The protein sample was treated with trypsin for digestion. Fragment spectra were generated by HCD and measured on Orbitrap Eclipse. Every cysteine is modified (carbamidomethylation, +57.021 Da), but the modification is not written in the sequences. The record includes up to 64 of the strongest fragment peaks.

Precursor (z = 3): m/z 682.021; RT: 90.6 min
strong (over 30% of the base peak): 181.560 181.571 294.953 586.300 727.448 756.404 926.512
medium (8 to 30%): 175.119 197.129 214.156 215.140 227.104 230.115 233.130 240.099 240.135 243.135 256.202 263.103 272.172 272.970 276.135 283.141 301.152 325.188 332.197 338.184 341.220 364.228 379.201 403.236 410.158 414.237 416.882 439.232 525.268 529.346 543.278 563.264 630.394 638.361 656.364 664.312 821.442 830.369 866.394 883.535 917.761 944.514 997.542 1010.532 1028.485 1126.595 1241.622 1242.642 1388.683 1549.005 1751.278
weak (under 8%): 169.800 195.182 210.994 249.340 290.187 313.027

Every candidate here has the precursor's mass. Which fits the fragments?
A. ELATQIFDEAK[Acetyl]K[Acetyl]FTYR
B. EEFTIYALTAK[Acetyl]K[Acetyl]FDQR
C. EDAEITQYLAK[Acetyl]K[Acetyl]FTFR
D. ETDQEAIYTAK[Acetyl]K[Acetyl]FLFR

A. The b and y ion matches total 13 for A, 2 for B, 1 for C and 1 for D.

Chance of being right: 0.90
What each peak is:
- 175.119: y1
- 338.184: y2
- 439.232: y3
- 586.300: y4
- 756.404: y5
- 926.512: y6
- 997.542: y7
- 1126.595: y8
- 1241.622: y9
- 1388.683: y10
- 243.135: b2
- 543.278: b5
- 656.364: b6
- 525.268: b5-H2O
- 215.140: a2
- 283.141: int(ATQ-H2O)
- 301.152: int(ATQ)
- 414.237: int(LATQ)